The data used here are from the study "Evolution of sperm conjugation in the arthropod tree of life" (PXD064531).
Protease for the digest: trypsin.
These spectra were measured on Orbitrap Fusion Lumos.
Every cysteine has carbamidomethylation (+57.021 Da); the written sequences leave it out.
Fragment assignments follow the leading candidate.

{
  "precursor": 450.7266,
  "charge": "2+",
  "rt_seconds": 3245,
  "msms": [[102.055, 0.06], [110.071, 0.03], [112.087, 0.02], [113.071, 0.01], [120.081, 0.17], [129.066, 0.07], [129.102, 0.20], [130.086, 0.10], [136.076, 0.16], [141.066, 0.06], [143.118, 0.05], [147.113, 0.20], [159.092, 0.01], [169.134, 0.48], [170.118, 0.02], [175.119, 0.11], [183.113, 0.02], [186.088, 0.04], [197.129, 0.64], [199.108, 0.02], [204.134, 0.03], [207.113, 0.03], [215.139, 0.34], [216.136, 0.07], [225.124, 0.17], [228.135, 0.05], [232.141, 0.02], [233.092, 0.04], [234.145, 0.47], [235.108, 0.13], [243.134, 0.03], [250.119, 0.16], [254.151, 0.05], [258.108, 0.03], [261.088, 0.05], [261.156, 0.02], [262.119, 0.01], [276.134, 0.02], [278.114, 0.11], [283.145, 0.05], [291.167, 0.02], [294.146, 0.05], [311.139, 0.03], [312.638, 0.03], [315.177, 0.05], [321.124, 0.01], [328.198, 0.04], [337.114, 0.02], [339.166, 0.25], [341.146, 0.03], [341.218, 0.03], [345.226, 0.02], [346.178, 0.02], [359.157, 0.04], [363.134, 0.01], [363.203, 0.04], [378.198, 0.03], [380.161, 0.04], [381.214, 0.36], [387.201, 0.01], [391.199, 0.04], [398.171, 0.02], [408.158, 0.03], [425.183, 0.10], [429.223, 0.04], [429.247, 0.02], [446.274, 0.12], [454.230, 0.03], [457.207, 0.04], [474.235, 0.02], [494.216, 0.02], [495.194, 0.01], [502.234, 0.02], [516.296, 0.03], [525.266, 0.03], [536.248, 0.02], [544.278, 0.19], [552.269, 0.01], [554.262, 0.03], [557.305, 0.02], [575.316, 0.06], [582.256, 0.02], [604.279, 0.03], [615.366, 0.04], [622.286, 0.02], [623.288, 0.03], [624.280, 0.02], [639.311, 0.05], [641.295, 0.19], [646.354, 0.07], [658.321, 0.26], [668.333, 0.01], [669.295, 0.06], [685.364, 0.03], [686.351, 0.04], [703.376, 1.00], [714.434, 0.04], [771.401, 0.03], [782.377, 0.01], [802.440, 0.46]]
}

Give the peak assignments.
147.113 y1 +K | 234.145 y2 +S | 381.214 y3 +F | 544.278 y4 +Y | 658.321 y5 +N | 771.401 y6 +L | 243.134 b2 +EL | 129.102 y1-H2O | 130.086 y1-NH3 | 216.136 y2-H2O | 363.203 y3-H2O | 641.295 y5-NH3 | 225.124 b2-H2O | 339.166 b3-H2O | 502.234 b4-H2O | 102.055 a1 | 215.139 a2 | 380.161 YFS-H2O internal | 391.199 LNY internal | 398.171 YFS internal | 425.183 NYF internal | 120.081 immonium F | 136.076 immonium Y

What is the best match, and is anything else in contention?
1. ELNYFSK	firm, 99%